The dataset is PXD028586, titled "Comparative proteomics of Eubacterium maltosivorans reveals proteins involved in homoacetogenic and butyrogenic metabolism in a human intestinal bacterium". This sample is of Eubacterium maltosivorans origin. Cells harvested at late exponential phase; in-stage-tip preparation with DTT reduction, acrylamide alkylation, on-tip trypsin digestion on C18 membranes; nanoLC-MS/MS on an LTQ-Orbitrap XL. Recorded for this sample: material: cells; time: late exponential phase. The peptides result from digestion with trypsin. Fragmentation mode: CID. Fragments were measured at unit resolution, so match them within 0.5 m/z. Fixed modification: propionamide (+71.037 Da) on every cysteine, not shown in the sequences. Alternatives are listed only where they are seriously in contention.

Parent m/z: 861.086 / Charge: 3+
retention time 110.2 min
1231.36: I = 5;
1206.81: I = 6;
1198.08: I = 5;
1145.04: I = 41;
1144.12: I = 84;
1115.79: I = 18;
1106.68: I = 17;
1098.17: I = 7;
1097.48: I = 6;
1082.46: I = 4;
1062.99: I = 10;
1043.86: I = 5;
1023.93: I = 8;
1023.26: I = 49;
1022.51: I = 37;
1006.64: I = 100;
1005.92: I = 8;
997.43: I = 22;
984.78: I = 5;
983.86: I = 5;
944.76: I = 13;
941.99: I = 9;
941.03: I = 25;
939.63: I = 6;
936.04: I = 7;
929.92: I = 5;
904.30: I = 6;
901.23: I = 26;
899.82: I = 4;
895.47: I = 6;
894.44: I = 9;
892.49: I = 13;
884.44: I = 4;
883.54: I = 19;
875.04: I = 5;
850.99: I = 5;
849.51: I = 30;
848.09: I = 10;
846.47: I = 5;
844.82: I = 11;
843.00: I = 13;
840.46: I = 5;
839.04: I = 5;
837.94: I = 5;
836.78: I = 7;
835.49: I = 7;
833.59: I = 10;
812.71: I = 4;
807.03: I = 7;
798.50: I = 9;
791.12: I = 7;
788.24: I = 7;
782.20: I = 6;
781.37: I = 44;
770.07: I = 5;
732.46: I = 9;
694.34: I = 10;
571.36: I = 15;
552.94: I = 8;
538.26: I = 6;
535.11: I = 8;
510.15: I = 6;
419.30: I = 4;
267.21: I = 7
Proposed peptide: YMGWYDANPVNLNPLTPSDSAKK
Chance of being right: 0.99
Calculated mass: 2580.2319 Da
Share of listed intensity explained: 29%
Cleavages seen: 10 of 22
Protein match: Linear primary-alkylsulfatase (CPZ25_003235, A0A4P9C6Q5)
Taxon: Eubacterium maltosivorans
Order taken from the database: Y1-M2, P9-N13, P14-L15, P17-K23
Peak labels: 1144.12 = y21++; 1022.51 = y19++; 941.03 = y18++; 883.54 = y17++; 1115.79 = y20++; 1106.68 = y20-H2O++; 833.59 = y8; 848.09 = y16++; 732.46 = y7; 267.21 = a2; 791.12 = y15++; 538.26 = b4; 770.07 = b13++